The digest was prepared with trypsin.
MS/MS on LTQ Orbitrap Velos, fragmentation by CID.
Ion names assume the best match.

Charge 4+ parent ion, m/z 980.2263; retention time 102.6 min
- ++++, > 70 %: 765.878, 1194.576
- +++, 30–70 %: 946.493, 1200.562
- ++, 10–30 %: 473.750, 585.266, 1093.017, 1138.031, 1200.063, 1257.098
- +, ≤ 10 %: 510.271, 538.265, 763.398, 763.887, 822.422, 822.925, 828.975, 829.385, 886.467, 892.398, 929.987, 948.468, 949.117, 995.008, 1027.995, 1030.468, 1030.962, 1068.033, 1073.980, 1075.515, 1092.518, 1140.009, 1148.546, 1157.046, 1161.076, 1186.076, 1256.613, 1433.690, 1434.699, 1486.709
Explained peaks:
y13^2 765.88
b21^2 1194.58
y8 946.49
b20^2 1138.03
PPNFE internal 585.27
y8^2 473.75
b26^2 1486.71
b16^2 892.40
y18^2 1068.03
b25^3 948.47
y16^2 929.99
y14^2 13C 822.93
b18^2 13C 1030.96
y15^2 886.47
y14^2 822.42
y20^2 1161.08
y9 1075.52
b19^2 1073.98
b13 1434.70
y12 1433.69
b18^2 1030.47
y9^2 538.27
b21-NH3^2 1186.08
Candidate: AFTYGETVHSLIDYGEFESKLPPNFEPVEMIETK (probable)
PTMs: none
Formula: C180H265N39O57S
Theoretical neutral mass: 3916.8757 Da
Matched intensity: 69%
Bonds covered: 10 of 33
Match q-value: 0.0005
Neutral mass: 3916.876 Da